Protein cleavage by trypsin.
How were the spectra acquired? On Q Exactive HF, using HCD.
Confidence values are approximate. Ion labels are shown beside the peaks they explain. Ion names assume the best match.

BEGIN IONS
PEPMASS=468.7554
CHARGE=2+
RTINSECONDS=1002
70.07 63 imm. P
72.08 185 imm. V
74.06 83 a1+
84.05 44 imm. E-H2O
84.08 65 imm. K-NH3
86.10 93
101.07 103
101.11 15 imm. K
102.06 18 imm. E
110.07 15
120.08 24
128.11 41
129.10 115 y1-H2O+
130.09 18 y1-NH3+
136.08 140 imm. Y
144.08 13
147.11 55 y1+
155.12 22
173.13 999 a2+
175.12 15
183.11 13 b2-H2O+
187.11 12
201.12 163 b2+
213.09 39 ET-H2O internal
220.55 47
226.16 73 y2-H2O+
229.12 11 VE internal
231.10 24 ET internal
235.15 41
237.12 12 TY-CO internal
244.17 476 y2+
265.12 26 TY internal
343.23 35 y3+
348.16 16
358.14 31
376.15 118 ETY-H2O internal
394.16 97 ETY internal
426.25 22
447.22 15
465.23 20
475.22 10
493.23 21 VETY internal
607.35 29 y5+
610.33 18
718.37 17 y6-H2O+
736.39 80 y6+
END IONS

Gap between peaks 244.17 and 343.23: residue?
gap=99.06; residue=valine (V); residue mass=99.07

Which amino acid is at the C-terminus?
K, lysine.

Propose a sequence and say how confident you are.
TVETYVPK, near certain, 99%

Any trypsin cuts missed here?
No missed sites.